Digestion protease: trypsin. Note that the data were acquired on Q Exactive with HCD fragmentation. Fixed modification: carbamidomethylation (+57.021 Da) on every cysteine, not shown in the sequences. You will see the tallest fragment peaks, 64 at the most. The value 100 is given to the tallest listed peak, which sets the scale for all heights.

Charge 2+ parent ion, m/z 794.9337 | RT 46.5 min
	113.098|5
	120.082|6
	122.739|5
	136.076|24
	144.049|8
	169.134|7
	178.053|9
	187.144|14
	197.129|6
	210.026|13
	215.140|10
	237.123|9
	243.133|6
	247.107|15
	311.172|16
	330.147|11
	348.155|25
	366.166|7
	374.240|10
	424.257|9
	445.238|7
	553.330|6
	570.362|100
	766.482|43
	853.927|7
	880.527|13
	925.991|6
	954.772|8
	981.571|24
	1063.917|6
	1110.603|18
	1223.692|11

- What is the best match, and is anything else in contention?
  YTTLETNPVPVNLK
Reliability: 0.99

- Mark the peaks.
  136.076 is immonium Y; 169.134 is int PV-CO; 187.144 is int TL-CO; 197.129 is int PV; 215.140 is int TL; 237.123 is a2; 243.133 is int LE; 247.107 is b2-H2O; 311.172 is int NPV; 348.155 is b3-H2O; 366.166 is b3; 374.240 is y3; 424.257 is int PVNL; 553.330 is y5-NH3; 570.362 is y5; 766.482 is y7; 880.527 is y8; 981.571 is y9; 1223.692 is y11

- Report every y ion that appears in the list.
  y3, y5, y7, y8, y9 and y11.

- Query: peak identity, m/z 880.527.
  m/z 880.527 is y8: the last 8 residues (NPVPVNLK), charge 1+.